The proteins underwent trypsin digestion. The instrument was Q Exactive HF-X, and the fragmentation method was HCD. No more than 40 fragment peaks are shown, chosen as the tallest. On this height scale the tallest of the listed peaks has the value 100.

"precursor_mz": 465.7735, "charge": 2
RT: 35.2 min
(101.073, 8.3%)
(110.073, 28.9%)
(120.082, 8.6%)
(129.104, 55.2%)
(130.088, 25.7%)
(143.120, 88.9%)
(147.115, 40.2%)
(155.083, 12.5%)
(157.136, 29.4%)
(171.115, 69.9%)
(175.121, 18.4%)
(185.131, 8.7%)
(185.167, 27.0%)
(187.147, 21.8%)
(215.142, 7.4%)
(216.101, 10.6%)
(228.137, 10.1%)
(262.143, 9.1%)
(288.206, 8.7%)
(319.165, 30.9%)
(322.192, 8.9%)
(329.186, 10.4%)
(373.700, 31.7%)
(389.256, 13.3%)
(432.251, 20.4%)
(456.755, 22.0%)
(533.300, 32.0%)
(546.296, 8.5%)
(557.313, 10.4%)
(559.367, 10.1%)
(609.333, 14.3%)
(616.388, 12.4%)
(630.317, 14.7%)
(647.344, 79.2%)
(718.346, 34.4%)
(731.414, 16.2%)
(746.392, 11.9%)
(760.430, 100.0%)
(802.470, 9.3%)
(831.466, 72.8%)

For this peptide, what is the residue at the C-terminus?
Lysine, K.

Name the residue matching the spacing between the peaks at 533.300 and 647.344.
The distance between the peaks is 114.044, which fits the residue mass of asparagine (N), 114.043.

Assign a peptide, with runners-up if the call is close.
- VAINTLGDK (very high, 99%)

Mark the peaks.
m/z 147.115: y1 +K
m/z 262.143: y2 +D
m/z 319.165: y3 +G
m/z 432.251: y4 +L
m/z 533.300: y5 +T
m/z 647.344: y6 +N
m/z 760.430: y7 +I
m/z 831.466: y8 +A
m/z 171.115: b2 +VA
m/z 129.104: y1-H2O
m/z 130.088: y1-NH3
m/z 630.317: y6-NH3
m/z 143.120: a2
m/z 157.136: internal AI-CO
m/z 185.131: internal AI
m/z 187.147: internal TL-CO
m/z 215.142: internal TL
m/z 216.101: internal NT
m/z 228.137: internal IN
m/z 329.186: internal INT

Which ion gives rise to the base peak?
The ion y7 accounts for m/z 760.430: the last 7 residues (INTLGDK), charge 1+.

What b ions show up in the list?
b2.